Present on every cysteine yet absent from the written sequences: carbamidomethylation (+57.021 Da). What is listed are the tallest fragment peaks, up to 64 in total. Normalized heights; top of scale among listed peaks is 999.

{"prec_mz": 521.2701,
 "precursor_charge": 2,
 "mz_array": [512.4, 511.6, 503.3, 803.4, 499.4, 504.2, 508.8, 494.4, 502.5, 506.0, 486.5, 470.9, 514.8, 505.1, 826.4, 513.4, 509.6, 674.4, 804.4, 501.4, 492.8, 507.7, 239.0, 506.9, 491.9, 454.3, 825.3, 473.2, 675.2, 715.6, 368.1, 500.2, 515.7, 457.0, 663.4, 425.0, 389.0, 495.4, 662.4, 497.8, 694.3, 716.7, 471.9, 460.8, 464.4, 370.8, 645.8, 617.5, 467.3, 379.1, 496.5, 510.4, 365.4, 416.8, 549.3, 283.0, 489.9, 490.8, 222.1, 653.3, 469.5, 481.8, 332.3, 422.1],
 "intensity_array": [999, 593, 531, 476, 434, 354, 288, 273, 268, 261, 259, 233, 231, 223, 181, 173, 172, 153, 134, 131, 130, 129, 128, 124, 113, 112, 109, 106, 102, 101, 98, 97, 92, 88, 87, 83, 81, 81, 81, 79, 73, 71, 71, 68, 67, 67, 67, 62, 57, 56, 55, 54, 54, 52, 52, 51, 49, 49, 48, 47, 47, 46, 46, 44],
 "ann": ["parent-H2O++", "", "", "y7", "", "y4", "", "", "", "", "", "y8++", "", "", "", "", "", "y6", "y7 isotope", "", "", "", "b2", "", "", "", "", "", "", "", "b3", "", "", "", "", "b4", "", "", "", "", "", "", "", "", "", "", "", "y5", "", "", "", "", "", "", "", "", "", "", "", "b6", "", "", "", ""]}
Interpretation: THEGLDLTR (prob. 99%)
Modifications: none
Molecular formula: C43H72N14O16
Monoisotopic mass: 1040.5251 Da
Mass error: +0.6 ppm
Share of listed intensity explained: 28%
Cleavages seen: 6 of 8
Precursor neutral mass: 1040.526 Da
Residues whose order the peaks leave open: L7-R9

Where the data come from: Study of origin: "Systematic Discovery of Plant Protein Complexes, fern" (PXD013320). Taxonomy: Ceratopteris richardii. Sample conditions: run type: fraction series; material: frond extract; extract: native extract, size exclusion chromatography. Digestion: trypsin. MS/MS acquired on Orbitrap Fusion. Fragments were measured at unit resolution, so match them within 0.5 m/z.